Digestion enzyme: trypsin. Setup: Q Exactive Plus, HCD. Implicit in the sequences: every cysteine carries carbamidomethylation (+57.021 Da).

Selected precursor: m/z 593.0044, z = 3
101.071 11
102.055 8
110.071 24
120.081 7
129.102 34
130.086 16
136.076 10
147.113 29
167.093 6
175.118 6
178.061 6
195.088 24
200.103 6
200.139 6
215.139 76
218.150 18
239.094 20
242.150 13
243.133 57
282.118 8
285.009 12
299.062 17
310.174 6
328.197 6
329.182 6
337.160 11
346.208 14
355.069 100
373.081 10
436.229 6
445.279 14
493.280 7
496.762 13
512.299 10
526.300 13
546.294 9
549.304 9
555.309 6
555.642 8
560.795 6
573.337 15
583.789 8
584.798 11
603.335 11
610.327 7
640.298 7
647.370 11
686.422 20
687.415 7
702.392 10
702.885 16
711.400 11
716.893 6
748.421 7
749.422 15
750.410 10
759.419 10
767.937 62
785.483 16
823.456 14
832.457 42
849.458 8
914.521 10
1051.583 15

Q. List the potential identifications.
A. IELQNKHEVIQVQAK [almost certain, 99%]

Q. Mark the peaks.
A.
101.071,immonium Q
102.055,immonium E
110.071,immonium H
129.102,y1-H2O
130.086,y1-NH3
147.113,y1
200.103,internal-QA
200.139,y2-H2O
215.139,a2
218.150,y2
242.150,internal-LQ
243.133,b2
328.197,y3-H2O
329.182,y3-NH3
346.208,y3
445.279,y4
496.762,b8²⁺
526.300,y9²⁺
546.294,b9²⁺
555.309,y14³⁺
555.642,y14³⁺ M+1
573.337,y5
647.370,y11²⁺
686.422,y6
702.392,y12-H2O²⁺
702.885,y12-NH3²⁺
711.400,y12²⁺
759.419,y13-NH3²⁺
767.937,y13²⁺
785.483,y7
823.456,y14-H2O²⁺
832.457,y14²⁺
914.521,y8
1051.583,y9